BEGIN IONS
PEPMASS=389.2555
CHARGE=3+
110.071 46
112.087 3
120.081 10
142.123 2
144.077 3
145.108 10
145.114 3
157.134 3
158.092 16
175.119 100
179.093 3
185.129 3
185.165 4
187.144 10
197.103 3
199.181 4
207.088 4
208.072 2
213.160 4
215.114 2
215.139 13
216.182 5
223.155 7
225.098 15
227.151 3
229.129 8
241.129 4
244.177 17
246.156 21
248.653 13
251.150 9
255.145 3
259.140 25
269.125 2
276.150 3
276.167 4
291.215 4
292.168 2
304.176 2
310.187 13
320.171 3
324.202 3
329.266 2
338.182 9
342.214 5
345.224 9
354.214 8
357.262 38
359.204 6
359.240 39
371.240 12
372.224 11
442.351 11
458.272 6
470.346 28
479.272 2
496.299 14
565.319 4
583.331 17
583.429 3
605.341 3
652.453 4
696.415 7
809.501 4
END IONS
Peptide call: [iTRAQ4plex]-VLLLSHLAR - 0.99
Mass error: -1.5 ppm | Intensity explained: 73% | Backbone bonds with an ion: 8 of 8 | Precursor neutral mass: 1164.745 Da | Stretches of unproven order: none
Assigned peaks: y1 +R at 175.119; y2 +A at 246.156; y3 +L at 359.240; y4 +H at 496.299; y4++ at 248.653; y5 +S at 583.331; y5++ at 292.168; y6 +L at 696.415; y7 +L at 809.501; b1 +[iTRAQ4plex]-V at 244.177; b2 +L at 357.262; b3 +L at 470.346; b4 +L at 583.429; y1-NH3 at 158.092; y2-NH3 at 229.129; y3-NH3 at 342.214; y4-NH3 at 479.272; y5-H2O at 565.319; b5-H2O at 652.453; a1 at 216.182; a2 at 329.266; a3 at 442.351; int. LA-CO at 157.134; int. LA at 185.129; int. SH-CO at 197.103; int. SH-H2O at 207.088; int. HL-CO at 223.155; int. SH at 225.098; int. HL at 251.150; int. LSH-H2O at 320.171; int. LSH at 338.182; H immonium at 110.071; R-NH3 immonium at 112.087; tag ion at 145.108

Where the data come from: Taxonomy: Mus musculus. Sample details: material: sperm; itraq mix: Cmtm4 knockout and wild type. The proteins had been digested by trypsin. Data acquired on Q Exactive.